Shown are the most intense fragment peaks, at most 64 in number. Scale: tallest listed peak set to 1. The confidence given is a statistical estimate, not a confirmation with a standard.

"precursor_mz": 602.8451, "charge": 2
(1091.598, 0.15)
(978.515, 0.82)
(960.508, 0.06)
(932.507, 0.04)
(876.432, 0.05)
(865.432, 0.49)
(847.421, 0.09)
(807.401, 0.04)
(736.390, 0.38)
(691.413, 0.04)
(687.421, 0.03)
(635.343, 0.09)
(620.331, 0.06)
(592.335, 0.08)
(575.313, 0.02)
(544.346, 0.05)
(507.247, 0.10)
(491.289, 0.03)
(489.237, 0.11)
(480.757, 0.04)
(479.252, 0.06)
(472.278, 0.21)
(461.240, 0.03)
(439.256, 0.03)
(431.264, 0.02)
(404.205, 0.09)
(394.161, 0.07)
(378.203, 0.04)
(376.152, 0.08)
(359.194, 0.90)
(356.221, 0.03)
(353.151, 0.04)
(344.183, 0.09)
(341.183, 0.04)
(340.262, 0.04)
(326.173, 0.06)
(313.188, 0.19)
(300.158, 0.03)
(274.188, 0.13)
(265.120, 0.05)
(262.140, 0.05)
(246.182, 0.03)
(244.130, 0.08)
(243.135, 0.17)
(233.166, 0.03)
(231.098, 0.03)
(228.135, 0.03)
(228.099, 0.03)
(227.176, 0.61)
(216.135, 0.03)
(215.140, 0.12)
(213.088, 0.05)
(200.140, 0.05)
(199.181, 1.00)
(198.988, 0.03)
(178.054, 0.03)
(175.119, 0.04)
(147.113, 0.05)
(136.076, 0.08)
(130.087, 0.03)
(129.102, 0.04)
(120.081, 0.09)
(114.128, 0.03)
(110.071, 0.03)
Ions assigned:
y1	147.113
y2	262.140
y3	359.194
y4	472.278
y5	635.343
y6	736.390
y7	865.432
y8	978.515
y9	1091.598
b2	227.176
b3	340.262
y1-H2O	129.102
y1-NH3	130.087
y2-H2O	244.130
y3-H2O	341.183
y7-H2O	847.421
y8-H2O	960.508
y8-H2O^2	480.757
a2	199.181
int PS(fo)	213.088
int LE-CO	215.140
int ET	231.098
int LE	243.135
int TY	265.120
int LPS(fo)	326.173
int LET	344.183
int LLE	356.221
int ETY-H2O	376.152
int TYL	378.203
int ETY	394.161
int YLPS(fo)	489.237
int LETY	507.247
immonium Y	136.076
Plausible peptides:
- LLLETYLPS(fo)K (prob. 90%)
Precursor error: +0.5 ppm
Explained intensity: 81%
Bond coverage: 9 of 9
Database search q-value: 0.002
Residues whose order the peaks leave open: none

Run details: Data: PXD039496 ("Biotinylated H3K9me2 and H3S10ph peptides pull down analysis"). The sample analysed here came from Mus musculus. Mouse spermatogonial stem cells were differentiated in vitro for 48 h by co-culture with testicular somatic cells, and lysates were used for pull-down with biotinylated histone H3 peptides. Unmodified H3, H3K9me2 and H3S10ph peptide baits (three replicates each) were compared to identify modification-specific binding proteins. The sample: strain: EGFP-SSC cell line; material: spermatogonial stem cell lysate; treatment: H3K9me2 peptide bait; time: 48 h differentiation co-culture; extract: biotin-streptavidin peptide pull-down, on-bead digest. Digestion protease: trypsin. MS/MS acquired on Orbitrap Fusion Lumos. Note that fragments of known charge are reported as if singly charged.